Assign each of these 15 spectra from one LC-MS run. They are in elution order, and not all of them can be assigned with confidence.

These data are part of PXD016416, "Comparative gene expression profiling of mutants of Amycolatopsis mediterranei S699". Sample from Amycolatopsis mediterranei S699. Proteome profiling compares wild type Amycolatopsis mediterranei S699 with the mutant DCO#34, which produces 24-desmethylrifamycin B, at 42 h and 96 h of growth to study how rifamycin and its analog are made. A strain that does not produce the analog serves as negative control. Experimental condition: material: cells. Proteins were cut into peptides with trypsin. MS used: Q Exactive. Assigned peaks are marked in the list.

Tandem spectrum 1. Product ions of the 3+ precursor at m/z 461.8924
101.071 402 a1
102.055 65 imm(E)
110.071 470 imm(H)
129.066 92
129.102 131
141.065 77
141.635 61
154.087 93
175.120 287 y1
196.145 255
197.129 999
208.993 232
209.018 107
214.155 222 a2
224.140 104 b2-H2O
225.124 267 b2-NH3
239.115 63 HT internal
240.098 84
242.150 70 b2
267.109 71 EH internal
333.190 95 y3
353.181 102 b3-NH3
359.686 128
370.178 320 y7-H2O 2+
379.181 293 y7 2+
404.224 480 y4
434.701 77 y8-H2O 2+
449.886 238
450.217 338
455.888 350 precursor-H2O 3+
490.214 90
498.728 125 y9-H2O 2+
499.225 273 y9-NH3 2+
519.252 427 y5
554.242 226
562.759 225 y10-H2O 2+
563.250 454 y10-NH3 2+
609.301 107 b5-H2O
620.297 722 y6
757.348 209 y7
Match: QLQQEHTDAASR
Assignment confidence: almost certain
Competing matches: -
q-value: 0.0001

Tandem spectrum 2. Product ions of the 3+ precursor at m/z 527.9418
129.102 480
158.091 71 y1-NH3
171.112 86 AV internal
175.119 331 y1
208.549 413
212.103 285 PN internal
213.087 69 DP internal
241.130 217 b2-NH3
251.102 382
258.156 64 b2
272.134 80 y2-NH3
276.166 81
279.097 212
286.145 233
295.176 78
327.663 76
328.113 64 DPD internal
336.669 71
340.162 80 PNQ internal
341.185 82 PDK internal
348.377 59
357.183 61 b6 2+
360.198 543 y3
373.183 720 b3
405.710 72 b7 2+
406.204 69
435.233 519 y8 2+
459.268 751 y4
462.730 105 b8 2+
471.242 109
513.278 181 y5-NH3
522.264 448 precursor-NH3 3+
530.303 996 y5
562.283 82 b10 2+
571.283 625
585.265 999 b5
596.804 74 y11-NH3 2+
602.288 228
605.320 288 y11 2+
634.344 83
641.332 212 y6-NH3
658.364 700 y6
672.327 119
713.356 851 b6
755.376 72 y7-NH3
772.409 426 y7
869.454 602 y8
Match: TRDPDKPNQAVANR
Assignment confidence: almost certain
Competing matches: -
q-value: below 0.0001

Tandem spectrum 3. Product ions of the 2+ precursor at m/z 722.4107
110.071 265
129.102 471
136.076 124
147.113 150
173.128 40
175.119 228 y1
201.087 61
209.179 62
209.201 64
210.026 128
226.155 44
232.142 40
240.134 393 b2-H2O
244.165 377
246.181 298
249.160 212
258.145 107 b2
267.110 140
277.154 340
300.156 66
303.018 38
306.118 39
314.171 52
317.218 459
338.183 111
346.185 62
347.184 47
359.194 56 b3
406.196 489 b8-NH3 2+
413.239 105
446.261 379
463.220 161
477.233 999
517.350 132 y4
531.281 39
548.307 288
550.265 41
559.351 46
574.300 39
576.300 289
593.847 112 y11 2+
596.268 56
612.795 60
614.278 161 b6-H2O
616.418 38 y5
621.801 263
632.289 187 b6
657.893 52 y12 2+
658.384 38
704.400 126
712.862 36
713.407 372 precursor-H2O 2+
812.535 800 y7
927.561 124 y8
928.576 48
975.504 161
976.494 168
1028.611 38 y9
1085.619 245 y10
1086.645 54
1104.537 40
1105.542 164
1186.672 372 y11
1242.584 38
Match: EKTGTDPVVTLKR
Assignment confidence: almost certain
Competing matches: -
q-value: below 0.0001

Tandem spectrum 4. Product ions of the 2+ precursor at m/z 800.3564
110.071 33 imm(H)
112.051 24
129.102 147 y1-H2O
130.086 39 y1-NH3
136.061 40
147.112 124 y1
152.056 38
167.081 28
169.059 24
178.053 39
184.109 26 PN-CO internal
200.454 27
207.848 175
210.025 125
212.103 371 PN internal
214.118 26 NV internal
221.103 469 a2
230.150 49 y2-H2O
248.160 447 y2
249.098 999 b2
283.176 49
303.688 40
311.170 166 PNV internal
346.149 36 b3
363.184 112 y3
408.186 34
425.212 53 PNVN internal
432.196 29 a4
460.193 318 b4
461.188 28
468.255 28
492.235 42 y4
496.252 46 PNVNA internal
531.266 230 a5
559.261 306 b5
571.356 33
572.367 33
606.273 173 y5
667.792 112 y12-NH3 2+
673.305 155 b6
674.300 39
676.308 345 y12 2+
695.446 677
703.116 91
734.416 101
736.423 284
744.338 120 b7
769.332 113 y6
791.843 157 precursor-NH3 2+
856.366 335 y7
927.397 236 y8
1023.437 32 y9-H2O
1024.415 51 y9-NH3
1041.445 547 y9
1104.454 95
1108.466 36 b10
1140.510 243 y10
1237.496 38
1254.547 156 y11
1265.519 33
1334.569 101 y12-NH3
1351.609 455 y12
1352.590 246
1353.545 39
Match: [-17.0265]-QHPNVNASYNEDTK
Assignment confidence: almost certain
Competing matches: -
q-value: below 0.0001

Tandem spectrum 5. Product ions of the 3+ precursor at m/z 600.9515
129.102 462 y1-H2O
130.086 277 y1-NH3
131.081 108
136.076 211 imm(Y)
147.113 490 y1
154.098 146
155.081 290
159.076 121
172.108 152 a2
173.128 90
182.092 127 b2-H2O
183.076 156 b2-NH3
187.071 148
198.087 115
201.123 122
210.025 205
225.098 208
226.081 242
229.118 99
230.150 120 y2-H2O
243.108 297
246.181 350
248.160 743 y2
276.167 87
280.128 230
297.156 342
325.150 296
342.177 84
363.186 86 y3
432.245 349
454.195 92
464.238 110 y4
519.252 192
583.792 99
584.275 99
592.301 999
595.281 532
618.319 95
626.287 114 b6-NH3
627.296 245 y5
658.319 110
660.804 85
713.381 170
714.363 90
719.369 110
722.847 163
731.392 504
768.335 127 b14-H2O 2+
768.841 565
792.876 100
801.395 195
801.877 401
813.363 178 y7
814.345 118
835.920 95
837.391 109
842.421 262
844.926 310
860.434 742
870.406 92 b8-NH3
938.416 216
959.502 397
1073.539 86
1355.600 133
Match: QAGTERPFTGEYTDTK
Assignment confidence: highly likely
Competing matches: -
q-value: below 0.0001

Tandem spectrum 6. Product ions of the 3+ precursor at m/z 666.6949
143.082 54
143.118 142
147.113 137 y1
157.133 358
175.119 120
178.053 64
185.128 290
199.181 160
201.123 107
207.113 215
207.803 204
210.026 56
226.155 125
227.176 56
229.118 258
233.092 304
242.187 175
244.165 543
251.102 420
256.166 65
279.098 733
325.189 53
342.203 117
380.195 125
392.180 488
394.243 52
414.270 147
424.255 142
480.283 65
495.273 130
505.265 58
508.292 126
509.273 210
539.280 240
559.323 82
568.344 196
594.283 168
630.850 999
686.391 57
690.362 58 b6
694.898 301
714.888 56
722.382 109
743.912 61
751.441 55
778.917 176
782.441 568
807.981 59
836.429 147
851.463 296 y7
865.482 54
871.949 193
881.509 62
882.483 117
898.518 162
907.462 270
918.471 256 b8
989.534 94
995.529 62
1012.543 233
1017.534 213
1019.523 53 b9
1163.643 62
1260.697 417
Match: RSFGELLDTKPEHLVEK
Assignment confidence: highly likely
Competing matches: -
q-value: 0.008

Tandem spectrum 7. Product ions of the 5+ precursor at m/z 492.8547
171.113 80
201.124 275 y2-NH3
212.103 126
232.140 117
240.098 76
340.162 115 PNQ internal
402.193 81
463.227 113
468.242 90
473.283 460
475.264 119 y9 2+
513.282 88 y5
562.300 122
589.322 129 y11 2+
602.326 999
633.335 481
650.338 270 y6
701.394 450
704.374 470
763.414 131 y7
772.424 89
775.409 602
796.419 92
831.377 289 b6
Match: TNKDWWPNQLDLSVLHAHSAK
Assignment confidence: highly likely
Competing matches: -
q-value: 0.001

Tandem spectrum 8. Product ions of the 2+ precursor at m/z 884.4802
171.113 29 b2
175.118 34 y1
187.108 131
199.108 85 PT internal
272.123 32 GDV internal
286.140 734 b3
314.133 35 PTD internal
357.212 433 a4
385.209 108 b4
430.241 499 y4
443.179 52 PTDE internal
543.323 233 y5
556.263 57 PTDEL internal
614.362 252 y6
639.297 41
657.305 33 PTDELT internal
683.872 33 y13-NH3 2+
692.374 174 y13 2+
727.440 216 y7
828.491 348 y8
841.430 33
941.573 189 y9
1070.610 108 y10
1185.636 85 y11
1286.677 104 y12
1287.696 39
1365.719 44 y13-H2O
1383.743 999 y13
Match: IGDVPTDELTLALPASR
Assignment confidence: almost certain
Competing matches: -
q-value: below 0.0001

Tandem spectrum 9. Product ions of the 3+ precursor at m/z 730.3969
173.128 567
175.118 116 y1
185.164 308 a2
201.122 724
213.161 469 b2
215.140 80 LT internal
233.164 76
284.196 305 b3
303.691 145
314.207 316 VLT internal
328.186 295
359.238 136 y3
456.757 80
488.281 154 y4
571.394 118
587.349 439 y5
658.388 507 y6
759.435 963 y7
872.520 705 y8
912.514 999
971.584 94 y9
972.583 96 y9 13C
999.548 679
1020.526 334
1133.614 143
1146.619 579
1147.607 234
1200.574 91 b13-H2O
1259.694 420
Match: VLAVEDTSTTGGSVLTAVEALR
Assignment confidence: highly likely
Competing matches: -
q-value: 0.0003

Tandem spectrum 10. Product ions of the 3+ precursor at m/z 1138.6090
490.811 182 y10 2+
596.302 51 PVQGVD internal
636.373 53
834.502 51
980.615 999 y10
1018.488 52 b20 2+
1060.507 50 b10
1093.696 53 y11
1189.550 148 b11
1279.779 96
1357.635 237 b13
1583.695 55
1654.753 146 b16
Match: ADFLAEAEGREPAPEAPVQGVDALPPGSALLVVK
Assignment confidence: about even
Competing matches: -

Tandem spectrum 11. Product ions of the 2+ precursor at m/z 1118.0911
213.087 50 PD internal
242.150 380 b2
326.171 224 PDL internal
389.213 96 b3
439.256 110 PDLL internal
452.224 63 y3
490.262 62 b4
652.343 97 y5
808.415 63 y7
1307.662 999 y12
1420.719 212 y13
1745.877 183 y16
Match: IQFTPDLLPSDVTGVSIYNR
Assignment confidence: highly likely
Competing matches: -
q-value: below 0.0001

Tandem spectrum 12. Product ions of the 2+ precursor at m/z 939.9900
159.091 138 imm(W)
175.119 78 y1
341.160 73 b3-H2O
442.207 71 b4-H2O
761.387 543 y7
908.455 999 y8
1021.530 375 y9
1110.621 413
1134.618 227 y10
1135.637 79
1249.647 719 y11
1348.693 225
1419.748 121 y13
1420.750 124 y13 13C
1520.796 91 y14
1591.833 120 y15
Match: WTATAVDLIFGSNSQLR
Assignment confidence: almost certain
Competing matches: -
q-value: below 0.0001

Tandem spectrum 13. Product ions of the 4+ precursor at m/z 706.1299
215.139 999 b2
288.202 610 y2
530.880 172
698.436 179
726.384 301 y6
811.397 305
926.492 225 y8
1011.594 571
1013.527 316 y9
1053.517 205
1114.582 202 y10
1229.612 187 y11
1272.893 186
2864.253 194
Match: TLLEPLREEADLVLDTSSLSVHDLR
Assignment confidence: highly likely
Competing matches: -
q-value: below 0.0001

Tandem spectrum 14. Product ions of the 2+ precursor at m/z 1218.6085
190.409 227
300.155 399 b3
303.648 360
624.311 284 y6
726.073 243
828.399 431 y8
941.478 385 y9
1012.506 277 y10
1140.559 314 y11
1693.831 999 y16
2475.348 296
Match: DLALDSGAPVEEVQALGFGGSTFR
Assignment confidence: highly likely
Competing matches: -
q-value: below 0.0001

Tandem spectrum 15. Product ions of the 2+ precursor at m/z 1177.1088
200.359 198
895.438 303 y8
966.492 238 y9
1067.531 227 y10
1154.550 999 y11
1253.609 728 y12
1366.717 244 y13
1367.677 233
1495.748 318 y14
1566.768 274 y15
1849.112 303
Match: VLESGLSTAELVSTAWASAASFR
Assignment confidence: highly likely
Competing matches: -
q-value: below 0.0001